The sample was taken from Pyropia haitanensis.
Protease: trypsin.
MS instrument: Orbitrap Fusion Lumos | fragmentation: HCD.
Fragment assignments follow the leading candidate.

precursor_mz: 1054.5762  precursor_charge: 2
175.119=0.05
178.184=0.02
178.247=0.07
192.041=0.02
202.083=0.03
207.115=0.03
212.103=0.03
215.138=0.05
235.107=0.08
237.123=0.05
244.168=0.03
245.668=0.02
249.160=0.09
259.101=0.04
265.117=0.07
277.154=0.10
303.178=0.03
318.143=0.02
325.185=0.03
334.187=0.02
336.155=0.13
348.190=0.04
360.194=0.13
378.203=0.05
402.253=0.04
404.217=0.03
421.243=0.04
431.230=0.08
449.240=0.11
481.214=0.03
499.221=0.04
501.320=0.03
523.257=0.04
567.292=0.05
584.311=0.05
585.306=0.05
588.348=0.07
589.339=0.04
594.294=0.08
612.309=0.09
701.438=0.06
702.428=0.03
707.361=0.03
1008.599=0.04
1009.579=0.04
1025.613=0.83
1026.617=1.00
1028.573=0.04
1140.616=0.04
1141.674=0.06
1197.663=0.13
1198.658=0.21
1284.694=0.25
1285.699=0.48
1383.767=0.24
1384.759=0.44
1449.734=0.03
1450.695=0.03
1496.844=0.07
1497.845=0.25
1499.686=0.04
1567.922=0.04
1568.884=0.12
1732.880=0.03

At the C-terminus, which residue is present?
The residue is arginine (R).

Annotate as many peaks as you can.
m/z 175.119: y(1)+
m/z 249.160: a(2)+
m/z 277.154: b(2)+
m/z 318.143: int TYA-H2O
m/z 336.155: int TYA
m/z 348.190: int YAI
m/z 360.194: b(3)-H2O+
m/z 378.203: b(3)+
m/z 402.253: y(3)+
m/z 449.240: int LTYA
m/z 501.320: y(4)+
m/z 523.257: b(4)-H2O+
m/z 584.311: a(5)+
m/z 588.348: y(5)+
m/z 594.294: b(5)-H2O+
m/z 612.309: b(5)+
m/z 701.438: y(6)+
m/z 1008.599: y(9)-NH3+
m/z 1025.613: y(9)+
m/z 1026.617: y(9)+ isotope
m/z 1140.616: y(10)+
m/z 1197.663: y(11)+
m/z 1284.694: y(12)+
m/z 1383.767: y(13)+
m/z 1496.844: y(14)+

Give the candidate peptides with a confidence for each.
YLTYAIVSGDPNILSVNIR, very strong